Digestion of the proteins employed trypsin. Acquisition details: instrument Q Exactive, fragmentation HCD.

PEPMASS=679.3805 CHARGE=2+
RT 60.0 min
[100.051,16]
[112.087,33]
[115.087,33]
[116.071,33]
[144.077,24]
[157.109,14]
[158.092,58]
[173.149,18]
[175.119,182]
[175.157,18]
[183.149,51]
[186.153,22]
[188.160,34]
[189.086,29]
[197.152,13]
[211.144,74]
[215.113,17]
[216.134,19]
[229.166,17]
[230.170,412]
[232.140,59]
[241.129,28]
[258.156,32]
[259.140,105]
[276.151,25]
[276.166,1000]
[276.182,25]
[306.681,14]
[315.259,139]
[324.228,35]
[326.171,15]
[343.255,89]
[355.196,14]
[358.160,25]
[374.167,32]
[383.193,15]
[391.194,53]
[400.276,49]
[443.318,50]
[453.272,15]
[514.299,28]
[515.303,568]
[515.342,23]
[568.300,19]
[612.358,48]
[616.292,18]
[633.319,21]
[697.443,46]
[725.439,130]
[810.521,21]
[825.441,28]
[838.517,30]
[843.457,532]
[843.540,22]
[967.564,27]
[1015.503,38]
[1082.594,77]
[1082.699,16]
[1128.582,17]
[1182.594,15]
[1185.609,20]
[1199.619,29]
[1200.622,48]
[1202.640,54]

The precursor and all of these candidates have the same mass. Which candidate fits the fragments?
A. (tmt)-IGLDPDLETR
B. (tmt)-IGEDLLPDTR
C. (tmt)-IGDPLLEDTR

C
For the b and y ions, the match counts are 8 for A, 8 for B and 14 for C.

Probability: 0.99
Explained peaks: {"112.087": "immonium R-17", "157.109": "y1-18", "158.092": "y1-17", "175.119": "y1", "183.149": "internal PL-28", "211.144": "internal PL", "230.170": "whole tag", "258.156": "y2-18", "259.140": "y2-17", "276.166": "y2", "315.259": "a1", "324.228": "internal PLL", "326.171": "internal DPL", "343.255": "b1", "358.160": "internal LED", "374.167": "y3-17", "383.193": "internal GDPL", "391.194": "y3", "400.276": "b2", "453.272": "internal PLLE", "515.303": "b3", "568.300": "internal PLLED", "612.358": "b4", "616.292": "y5-17", "633.319": "y5", "697.443": "a5", "725.439": "b5", "825.441": "y7-18", "838.517": "b6", "843.457": "y7", "967.564": "b7", "1015.503": "y9", "1082.594": "b8"}